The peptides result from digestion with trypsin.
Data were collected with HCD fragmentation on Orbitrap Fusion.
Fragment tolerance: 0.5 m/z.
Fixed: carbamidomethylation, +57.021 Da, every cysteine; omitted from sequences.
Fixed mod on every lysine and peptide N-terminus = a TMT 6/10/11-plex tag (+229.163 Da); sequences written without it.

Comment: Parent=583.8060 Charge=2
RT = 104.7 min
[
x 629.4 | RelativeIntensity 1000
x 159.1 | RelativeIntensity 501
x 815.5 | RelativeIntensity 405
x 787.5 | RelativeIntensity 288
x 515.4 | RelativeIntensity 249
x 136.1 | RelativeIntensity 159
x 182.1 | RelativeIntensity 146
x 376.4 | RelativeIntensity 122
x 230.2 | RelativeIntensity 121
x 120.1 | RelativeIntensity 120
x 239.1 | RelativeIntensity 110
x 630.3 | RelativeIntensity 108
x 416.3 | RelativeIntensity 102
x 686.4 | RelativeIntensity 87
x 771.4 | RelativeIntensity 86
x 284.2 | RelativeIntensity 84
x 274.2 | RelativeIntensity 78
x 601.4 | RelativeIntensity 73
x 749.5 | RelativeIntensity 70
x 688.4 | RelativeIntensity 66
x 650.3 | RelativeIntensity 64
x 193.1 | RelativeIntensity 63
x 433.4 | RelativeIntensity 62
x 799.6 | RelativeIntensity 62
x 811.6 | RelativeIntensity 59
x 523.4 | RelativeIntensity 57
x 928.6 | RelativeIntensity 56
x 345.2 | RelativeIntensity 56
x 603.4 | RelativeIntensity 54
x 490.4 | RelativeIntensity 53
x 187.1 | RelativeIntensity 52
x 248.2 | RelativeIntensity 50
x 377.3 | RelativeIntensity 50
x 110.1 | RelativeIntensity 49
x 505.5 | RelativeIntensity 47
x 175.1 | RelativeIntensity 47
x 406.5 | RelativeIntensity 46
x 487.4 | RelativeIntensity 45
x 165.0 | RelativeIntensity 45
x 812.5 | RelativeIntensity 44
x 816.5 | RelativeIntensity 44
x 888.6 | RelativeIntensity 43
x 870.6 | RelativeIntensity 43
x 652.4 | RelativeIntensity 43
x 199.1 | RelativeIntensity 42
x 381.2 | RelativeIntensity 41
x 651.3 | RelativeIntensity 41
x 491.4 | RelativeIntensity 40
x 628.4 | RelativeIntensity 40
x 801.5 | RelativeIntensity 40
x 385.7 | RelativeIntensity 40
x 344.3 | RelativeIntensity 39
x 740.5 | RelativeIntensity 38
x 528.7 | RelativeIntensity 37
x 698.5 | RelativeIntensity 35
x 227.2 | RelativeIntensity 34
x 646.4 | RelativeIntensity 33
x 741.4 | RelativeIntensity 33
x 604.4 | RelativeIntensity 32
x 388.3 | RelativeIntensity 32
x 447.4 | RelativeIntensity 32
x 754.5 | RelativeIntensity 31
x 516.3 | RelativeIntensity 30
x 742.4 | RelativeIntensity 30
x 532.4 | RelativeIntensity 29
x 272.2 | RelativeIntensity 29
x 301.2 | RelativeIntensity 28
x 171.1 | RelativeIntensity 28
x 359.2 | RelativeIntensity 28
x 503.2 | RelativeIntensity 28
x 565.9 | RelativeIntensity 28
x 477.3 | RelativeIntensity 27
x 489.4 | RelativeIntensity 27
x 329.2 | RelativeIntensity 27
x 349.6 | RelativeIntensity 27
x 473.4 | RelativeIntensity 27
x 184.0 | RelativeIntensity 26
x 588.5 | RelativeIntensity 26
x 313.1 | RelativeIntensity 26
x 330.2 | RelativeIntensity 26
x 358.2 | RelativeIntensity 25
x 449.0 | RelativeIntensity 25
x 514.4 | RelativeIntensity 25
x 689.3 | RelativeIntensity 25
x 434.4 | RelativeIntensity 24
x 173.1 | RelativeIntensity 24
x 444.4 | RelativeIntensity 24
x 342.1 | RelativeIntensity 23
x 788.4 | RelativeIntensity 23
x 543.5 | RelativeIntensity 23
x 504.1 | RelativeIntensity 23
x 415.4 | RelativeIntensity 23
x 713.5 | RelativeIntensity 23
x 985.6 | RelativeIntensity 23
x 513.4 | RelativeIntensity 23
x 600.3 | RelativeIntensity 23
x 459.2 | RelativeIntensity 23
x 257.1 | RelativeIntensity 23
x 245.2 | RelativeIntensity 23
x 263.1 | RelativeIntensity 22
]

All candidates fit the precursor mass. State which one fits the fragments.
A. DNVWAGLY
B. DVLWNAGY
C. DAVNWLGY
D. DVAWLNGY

(C)

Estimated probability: 99%
Explained peaks: 136.1 (Y immonium); 159.1 (W immonium); 182.1 (y1); 239.1 (y2); 345.2 (b1); 388.3 (a2); 416.3 (b2); 487.4 (a3); 515.4 (b3); 516.3 (b3+i); 629.4 (b4); 630.3 (b4+i); 652.4 (y5); 787.5 (a5); 815.5 (b5); 816.5 (b5+i); 928.6 (b6); 985.6 (b7)